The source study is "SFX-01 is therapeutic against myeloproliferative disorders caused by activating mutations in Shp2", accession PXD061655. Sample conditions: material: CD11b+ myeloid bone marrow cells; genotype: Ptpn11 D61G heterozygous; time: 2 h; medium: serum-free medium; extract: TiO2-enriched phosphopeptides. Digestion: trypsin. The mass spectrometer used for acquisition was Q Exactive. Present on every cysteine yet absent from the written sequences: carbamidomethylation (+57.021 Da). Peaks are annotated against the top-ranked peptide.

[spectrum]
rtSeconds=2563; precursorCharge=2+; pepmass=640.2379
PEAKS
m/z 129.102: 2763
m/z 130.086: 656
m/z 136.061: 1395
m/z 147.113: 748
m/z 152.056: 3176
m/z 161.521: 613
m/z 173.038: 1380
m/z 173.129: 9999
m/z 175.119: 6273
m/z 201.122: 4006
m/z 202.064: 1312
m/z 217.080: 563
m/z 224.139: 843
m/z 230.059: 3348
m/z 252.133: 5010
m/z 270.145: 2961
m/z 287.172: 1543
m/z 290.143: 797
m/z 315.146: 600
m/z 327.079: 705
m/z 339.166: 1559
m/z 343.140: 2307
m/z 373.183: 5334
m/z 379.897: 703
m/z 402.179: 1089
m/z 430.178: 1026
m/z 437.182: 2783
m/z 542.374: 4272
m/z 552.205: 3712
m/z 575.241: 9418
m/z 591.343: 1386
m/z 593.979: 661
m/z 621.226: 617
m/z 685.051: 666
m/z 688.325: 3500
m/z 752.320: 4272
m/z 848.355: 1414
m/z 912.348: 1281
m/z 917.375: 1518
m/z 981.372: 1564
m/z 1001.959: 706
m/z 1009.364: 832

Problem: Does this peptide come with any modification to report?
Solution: Yes. To be listed: phosphorylation on S3 and oxidation on M8.

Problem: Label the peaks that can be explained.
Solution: y1+ = 175.119, y2+ = 290.143, y3+ = 437.182, y4+ = 552.205, y6+ = 752.320, y7+ = 912.348, b2+ = 201.122, y3-CH4SO+ = 373.183, y5-CH4SO+ = 575.241, y5-H2O+ = 621.226, y6-CH4SO+ = 688.325, y7-CH4SO+ = 848.355, y8-H3PO4+ = 981.372, b3-H3PO4+ = 270.145, b4-H3PO4+ = 430.178, a2+ = 173.129

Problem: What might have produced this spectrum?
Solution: {"SLS(+79.97)CLSDM(+15.99)DR": 0.98}

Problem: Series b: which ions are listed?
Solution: b2.

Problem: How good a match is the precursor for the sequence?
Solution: Calculated m/z: 640.2384; error: -0.7 ppm.

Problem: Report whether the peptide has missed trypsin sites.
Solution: No.